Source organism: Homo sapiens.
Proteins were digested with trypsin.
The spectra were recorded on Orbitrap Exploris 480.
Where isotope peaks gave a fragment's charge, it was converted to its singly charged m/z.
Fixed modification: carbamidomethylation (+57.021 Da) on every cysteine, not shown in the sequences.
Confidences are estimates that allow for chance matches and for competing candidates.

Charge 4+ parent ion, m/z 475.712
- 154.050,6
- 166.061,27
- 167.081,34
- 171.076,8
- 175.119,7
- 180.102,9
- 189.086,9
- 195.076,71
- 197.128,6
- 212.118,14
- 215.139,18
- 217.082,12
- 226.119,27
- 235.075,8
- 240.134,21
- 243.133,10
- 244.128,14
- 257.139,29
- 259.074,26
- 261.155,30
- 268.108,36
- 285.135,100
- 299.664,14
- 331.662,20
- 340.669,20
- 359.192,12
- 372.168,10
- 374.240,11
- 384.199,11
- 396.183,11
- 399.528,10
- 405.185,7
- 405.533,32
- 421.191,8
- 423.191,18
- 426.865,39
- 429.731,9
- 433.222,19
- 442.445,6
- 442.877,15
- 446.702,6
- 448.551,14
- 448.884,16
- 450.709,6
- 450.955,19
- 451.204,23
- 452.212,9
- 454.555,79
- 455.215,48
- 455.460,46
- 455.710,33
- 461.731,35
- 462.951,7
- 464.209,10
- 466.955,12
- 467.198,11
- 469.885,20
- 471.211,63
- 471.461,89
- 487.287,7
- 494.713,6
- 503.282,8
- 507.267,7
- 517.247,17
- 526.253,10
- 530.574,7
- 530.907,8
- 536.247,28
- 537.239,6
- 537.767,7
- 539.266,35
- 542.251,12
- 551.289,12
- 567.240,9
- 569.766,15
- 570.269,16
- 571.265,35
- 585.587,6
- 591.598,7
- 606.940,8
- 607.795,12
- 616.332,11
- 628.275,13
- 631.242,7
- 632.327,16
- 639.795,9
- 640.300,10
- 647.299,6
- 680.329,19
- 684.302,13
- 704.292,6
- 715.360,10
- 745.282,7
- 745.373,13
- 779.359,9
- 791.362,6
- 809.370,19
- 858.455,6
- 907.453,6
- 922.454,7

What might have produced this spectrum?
{"QM[+15.9949]EKDNSELEEKM[+15.9949]EK": "99%"}

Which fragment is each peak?
y3 423.19, y4 551.29, y5 680.33, y5++ 340.67, y6 809.37, y6++ 405.19, y7 922.45, y7++ 461.73, y8++ 526.25, y9++ 569.77, y11++ 684.30, y13+++ 542.25, y3-CH4SO 359.19, y4-CH4SO 487.29, y5-CH4SO 616.33, y5-H2O++ 331.66, y6-CH4SO 745.37, y6-H2O 791.36, y6-H2O++ 396.18, y7-CH4SO 858.46, y7-CH4SO++ 429.73, y8-H2O++ 517.25, y9-CH4SO++ 537.77, b2-NH3 259.07, b5-NH3 631.24, b6-NH3 745.28, prec-H2O++++ 471.21, prec-NH3++++ 471.46, y9++ M+1 570.27

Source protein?
DNA repair protein RAD50 (RAD50, Q92878), residues 281 to 295.

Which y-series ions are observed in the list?
y3, y4, y5, y6, y7, y8, y9, y11 and y13.

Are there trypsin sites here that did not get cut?
n = 2; after K4 and K12.

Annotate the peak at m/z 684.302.
Ion y11++ is the peak at m/z 684.302: the last 11 residues (DNSELEEKMEK), charge 2+.